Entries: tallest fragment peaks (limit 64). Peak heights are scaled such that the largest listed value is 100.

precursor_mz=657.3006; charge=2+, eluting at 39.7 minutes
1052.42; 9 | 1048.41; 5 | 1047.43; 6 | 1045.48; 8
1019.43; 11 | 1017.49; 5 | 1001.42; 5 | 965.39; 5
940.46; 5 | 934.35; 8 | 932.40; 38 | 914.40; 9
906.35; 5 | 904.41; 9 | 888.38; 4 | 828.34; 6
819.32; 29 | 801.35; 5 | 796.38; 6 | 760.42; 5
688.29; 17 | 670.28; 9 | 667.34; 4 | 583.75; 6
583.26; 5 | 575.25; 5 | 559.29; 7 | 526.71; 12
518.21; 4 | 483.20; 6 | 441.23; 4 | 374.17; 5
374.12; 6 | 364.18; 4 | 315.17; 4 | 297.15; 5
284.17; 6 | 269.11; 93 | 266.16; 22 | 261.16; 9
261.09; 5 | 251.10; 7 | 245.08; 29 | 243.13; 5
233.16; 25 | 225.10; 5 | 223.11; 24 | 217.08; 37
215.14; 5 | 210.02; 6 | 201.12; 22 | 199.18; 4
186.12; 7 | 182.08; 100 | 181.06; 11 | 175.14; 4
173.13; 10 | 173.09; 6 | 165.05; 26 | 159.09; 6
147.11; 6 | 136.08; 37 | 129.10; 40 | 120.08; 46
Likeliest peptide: DEEGKEMILSY
Match probability: 99%
Molecular formula: C56H88N12O22S
Theoretical neutral mass: 1312.5857 Da
Backbone bonds with an ion: 6 of 10
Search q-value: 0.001
Source protein: cAMP-activated global transcriptional regulator CRP (crp, P0ACK0)
Protein positions: 54-64
Species: Escherichia coli
Measured neutral mass: 1312.587 Da
Order not shown by the fragments: D1-E2, G4-M7
Interpreted peaks: 136.08 (Y immonium) | 173.13 (LS-CO internal) | 182.08 (y1) | 186.12 (GK internal) | 201.12 (LS internal) | 217.08 (a2) | 245.08 (b2) | 251.10 (y2-H2O) | 261.09 (EM internal) | 269.11 (y2) | 297.15 (EGK-H2O internal) | 315.17 (EGK internal) | 374.12 (b3) | 374.17 (EMI internal) | 819.32 (b7) | 904.41 (a8) | 932.40 (b8) | 1017.49 (a9) | 1045.48 (b9)

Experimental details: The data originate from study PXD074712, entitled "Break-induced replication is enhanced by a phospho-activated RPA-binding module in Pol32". The study covers Escherichia coli and Saccharomyces cerevisiae. Sample conditions: material: recombinant Trx-Pol32 RBM (aa 248-264) fusion protein expressed in E. coli; treatment: in vitro kinase reaction with TAP-tagged Cdc5. The digesting enzyme was trypsin. How were the spectra acquired? On Orbitrap Exploris 480, using HCD.